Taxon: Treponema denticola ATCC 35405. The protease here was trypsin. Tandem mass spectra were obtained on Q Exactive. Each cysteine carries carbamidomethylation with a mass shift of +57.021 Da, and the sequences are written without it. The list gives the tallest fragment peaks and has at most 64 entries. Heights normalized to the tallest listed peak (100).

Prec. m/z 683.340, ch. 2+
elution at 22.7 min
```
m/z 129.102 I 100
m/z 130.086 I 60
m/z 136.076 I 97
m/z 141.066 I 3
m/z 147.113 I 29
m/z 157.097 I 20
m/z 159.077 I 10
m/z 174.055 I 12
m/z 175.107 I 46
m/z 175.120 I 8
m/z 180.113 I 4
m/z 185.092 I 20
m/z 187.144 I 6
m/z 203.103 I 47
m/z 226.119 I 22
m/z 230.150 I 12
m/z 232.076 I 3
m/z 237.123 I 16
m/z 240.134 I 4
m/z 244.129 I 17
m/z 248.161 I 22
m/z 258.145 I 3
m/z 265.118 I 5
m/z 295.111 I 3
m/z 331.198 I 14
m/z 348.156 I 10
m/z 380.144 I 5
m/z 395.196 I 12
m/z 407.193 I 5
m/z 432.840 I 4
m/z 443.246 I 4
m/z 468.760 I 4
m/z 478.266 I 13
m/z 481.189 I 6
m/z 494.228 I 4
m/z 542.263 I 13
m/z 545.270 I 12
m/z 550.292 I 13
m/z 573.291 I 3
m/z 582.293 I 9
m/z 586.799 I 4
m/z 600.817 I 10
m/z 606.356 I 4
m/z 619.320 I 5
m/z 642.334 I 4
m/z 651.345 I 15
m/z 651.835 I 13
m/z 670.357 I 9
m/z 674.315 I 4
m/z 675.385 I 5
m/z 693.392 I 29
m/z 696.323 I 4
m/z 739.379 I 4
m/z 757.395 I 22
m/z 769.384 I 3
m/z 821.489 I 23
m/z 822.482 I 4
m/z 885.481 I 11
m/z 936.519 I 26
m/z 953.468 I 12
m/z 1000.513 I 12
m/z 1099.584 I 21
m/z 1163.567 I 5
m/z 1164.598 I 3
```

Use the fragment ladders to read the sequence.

Precursor record: m/z 683.340 | charge 2+ | neutral mass 1364.665 Da.

y ions, from the C-terminus, starting at water plus a proton (19.018):
y1 147.113: +128.095 = K
y2 248.161: +101.048 = T
y3 395.196: +147.035 = M(+15.99)
y4 542.263: +147.067 = F
y5 670.357: +128.094 = K
y6 757.395: +87.038 = S
y7 885.481: +128.086 = K
y8 1000.513: +115.032 = D
y9 1163.567: +163.054 = Y
MH+ exceeds the last y ion by 202.11, corresponding to a mass that would fit T + T

b ladder, starting at 1.007 for a proton, read from the N-terminus:
b2 203.103: +202.096 = a gap consistent with A + M, or T + T
b4 481.189: +278.086 = a gap consistent with D + Y, or M + M(+15.99)
b6 696.323: +215.134 = a gap consistent with K + S

Partial sequence: (202.096 Da)YDKSKFM(+15.99)TK.

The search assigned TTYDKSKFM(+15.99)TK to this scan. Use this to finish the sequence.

The gap of 202.096 is TT, calculated 202.095.
Calculated mass 1364.665 Da; observed 1364.665 Da.

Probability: 0.99
Identified fragments:
* 129.10 = y1-18
* 136.08 = immonium Y
* 130.09 = y1-17
* 203.10 = b2
* 175.11 = a2
* 693.39 = y6-64
* 147.11 = y1
* 936.52 = y8-64
* 821.49 = y7-64
* 248.16 = y2
* 757.40 = y6
* 1099.58 = y9-64
* 185.09 = b2-18
* 244.13 = int(DK)
* 237.12 = int(TY-28)
* 331.20 = y3-64
* 550.29 = y9-64^2
* 478.27 = y4-64
* 542.26 = y4
* 953.47 = b8-18
* 1000.51 = y8
* 395.20 = y3
* 230.15 = y2-18
* 885.48 = y7
* 348.16 = b3-18
* 582.29 = y9^2
* 670.36 = y5
* 481.19 = b4
* 265.12 = int(TY)
* 380.14 = int(TYD)
* 407.19 = int(YDK)
* 1163.57 = y9
* 494.23 = int(YDKS)
* 443.25 = y7^2
* 739.38 = y6-18
* 696.32 = b6
* 295.11 = int(FM(+15.99))
* 573.29 = y9-18^2